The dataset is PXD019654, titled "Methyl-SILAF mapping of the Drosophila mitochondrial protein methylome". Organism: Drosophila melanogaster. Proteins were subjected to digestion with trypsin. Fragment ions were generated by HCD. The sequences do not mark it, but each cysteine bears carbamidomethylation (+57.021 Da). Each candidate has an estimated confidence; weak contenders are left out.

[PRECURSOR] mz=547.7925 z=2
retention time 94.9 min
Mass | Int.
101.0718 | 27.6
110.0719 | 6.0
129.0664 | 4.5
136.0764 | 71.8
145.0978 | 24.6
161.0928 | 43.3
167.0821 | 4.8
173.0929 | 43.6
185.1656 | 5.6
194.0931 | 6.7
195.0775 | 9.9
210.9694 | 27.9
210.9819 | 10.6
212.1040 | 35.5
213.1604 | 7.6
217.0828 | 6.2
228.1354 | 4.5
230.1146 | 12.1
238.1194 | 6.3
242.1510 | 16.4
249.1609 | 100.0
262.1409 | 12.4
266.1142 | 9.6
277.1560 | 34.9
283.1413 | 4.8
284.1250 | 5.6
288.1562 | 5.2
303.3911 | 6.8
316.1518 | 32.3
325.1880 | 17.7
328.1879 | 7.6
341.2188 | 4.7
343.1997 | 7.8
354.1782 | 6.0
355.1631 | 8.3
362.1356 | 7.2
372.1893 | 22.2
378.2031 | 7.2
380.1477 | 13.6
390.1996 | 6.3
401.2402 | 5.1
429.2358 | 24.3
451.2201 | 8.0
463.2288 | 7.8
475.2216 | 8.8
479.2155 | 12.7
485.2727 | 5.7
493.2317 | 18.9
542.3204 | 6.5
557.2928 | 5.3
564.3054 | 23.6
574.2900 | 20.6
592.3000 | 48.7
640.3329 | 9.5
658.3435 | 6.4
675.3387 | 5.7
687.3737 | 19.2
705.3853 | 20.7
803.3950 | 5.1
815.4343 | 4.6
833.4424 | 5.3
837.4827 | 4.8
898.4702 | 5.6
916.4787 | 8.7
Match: LYTDVIQTAA - 99%
Formula: C49H79N11O17
Precursor error: +4.5 ppm
Explained intensity: 80%
Bonds covered: 7 of 9
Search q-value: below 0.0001
Observed mass: 1093.570 Da
Residues whose order the peaks leave open: L1-Y2
Fragment ions: {"immonium Q": 101.07, "immonium Y": 136.08, "TA-28 internal": 145.10, "y2": 161.09, "TA internal": 173.09, "VI-28 internal": 185.17, "QT-18 internal": 212.10, "VI internal": 213.16, "TD internal": 217.08, "QT internal": 230.11, "IQ internal": 242.15, "a2": 249.16, "y3": 262.14, "b2": 277.16, "TDV internal": 316.15, "IQT-18 internal": 325.19, "DVI internal": 328.19, "VIQ internal": 341.22, "IQT internal": 343.20, "YTD-18 internal": 362.14, "y4-18": 372.19, "b3": 378.20, "YTD internal": 380.15, "y4": 390.20, "TDVI internal": 429.24, "b4-18": 475.22, "YTDV internal": 479.22, "y5-18": 485.27, "b4": 493.23, "a5": 564.31, "b5-18": 574.29, "b5": 592.30, "b6-18": 687.37, "b6": 705.39, "b7-18": 815.43, "b7": 833.44, "b8-18": 916.48}